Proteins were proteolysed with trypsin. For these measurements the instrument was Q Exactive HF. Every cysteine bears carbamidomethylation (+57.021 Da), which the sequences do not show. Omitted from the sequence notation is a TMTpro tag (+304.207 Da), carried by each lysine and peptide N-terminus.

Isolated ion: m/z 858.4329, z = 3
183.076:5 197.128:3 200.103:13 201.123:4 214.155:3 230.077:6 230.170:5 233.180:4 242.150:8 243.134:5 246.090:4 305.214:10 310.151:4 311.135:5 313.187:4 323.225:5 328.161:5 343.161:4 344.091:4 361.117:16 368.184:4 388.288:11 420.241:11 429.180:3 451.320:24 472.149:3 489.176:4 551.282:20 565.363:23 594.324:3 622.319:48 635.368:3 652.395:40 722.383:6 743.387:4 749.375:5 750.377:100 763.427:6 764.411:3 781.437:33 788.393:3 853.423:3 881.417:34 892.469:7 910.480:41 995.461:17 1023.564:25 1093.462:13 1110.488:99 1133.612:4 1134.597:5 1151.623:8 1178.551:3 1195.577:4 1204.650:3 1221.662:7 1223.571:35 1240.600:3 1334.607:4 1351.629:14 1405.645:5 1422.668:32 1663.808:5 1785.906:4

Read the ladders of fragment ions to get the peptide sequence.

At charge 3+, a precursor m/z of 858.4329 gives a neutral mass of 2572.277 Da.

The y-ion series, read from the C-terminus, with a start of 19.018 (water plus a proton):
y1 451.320: +432.302 = K(+304.21)
y2 565.363: +114.043 = N
y3 652.395: +87.032 = S
y4 781.437: +129.042 = E
y5 910.480: +129.043 = E
y6 1023.564: +113.084 = L/I
y7 1151.623: +128.059 = Q
MH+ exceeds the last y ion by 1421.66, corresponding to unidentified residues

b ions read from the N-terminal end; the starting point is a proton (1.007):
b1 420.241: +419.234 = D with the terminal +304.21
b2 551.282: +131.041 = M
b3 622.319: +71.037 = A
b4 750.377: +128.058 = Q
b5 881.417: +131.040 = M
b6 995.461: +114.044 = N
b7 1110.488: +115.027 = D
b8 1223.571: +113.083 = L/I
b9 1351.629: +128.058 = Q
b10 1422.668: +71.039 = A
b12 1663.808: +241.140 = a mass that would fit L/I + Q

The peptide comes out as DMAQMNDLQAQLEESNK, calculated mass 2572.276 Da. These steps cannot tell L from I.

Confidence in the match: 99%
Peak assignments: 750.38 -> b4; 1110.49 -> b7; 622.32 -> b3; 910.48 -> y5; 652.40 -> y3; 1223.57 -> b8; 881.42 -> b5; 781.44 -> y4; 1422.67 -> b10; 1023.56 -> y6; 451.32 -> y1; 565.36 -> y2; 551.28 -> b2; 995.46 -> b6; 361.12 -> internal MND; 1351.63 -> b9; 200.10 -> internal AQ; 1093.46 -> b7-NH3; 420.24 -> b1; 305.21 -> intact tag; 1151.62 -> y7; 242.15 -> internal LQ; 892.47 -> y5-H2O; 763.43 -> y4-H2O; 230.08 -> internal ND; 722.38 -> a4; 1663.81 -> b12; 328.16 -> internal QAQ; 1134.60 -> y7-NH3; 1405.65 -> b10-NH3; 243.13 -> internal LE; 313.19 -> internal LQA; 1133.61 -> y7-H2O; 1334.61 -> b9-NH3; 489.18 -> internal QMND; 1195.58 -> a8; 343.16 -> internal NDL; 246.09 -> internal MN; 853.42 -> a5; 594.32 -> a3; 1204.65 -> y8-H2O; 214.16 -> internal LQ-CO; 635.37 -> y3-NH3; 764.41 -> y4-NH3